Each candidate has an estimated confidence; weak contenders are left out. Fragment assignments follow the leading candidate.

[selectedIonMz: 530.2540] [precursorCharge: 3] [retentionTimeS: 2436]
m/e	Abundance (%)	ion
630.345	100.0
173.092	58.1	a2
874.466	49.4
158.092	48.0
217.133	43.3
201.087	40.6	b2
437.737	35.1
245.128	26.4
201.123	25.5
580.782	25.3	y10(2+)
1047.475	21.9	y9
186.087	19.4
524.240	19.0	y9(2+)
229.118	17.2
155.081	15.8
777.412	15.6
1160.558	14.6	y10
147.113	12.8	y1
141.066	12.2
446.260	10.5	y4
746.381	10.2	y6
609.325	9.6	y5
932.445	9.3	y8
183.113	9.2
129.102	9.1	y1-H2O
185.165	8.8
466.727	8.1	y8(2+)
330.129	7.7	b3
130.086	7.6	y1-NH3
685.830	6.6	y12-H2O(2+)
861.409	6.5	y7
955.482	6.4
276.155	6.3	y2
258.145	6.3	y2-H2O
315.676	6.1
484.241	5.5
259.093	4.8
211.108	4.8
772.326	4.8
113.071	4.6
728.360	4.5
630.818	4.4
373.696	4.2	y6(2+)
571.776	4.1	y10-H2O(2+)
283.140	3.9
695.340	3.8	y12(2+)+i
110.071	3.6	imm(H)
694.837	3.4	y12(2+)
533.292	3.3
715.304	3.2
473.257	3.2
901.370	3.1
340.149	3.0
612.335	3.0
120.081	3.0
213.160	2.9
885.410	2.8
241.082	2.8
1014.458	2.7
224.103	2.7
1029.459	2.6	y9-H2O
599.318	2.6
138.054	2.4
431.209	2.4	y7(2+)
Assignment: AEEVLDADHYGLEK
Match probability: 99%
Could also be: nothing close
Mods: none
Molecular formula: C69H105N17O26
Calculated monoisotopic mass: 1587.7417 Da
Error: -0.9 ppm
Protein match: Lon protease (lon, A1B832)
Residues: 314-327
Species: Paracoccus denitrificans
Neutral mass: 1587.740 Da
Order not fixed by the main ion series: A1-E2, G11-L12

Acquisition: The sample is from Paracoccus denitrificans SD1. Recorded for this sample: material: cells. Enzyme used for proteolysis: trypsin. Mass spectrometer Orbitrap Exploris 480, fragmentation HCD.